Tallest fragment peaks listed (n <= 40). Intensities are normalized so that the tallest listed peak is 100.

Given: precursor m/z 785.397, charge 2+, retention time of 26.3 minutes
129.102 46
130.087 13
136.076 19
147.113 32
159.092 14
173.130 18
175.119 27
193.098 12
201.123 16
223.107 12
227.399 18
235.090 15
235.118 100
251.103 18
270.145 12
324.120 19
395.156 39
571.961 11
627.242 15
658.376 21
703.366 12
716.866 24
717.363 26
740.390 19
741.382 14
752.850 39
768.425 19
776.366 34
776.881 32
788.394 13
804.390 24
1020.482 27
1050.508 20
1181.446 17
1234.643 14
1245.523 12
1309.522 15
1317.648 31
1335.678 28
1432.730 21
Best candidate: HPTALTTHEMLYR - 90%
Modifications: none; Theoretical neutral mass: 1568.7769 Da; Explained intensity: 34%; Bond coverage: 4 of 12; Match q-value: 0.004; Protein match: NAD kinase (nadK, P58057); Measured neutral mass: 1568.779 Da; Stretches of unproven order: T3-L5, T6-Y12
Annotation: 136.076 [Y immonium]; 175.119 [y1]; 235.118 [b2]; 270.145 [int PTA]; 716.866 [y12++]; 717.363 [y12++ isotope]; 776.881 [precursor-NH3++]; 1050.508 [y8]; 1335.678 [y11]; 1432.730 [y12]

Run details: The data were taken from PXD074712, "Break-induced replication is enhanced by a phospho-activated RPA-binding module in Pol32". Organisms in this study: Escherichia coli and Saccharomyces cerevisiae. Sample details: material: recombinant Trx-Pol32 RBM (aa 248-264) fusion protein expressed in E. coli; treatment: in vitro kinase reaction with TAP-tagged Cdc7. Proteolysis: trypsin. Mass spectrometer Orbitrap Exploris 480, fragmentation HCD.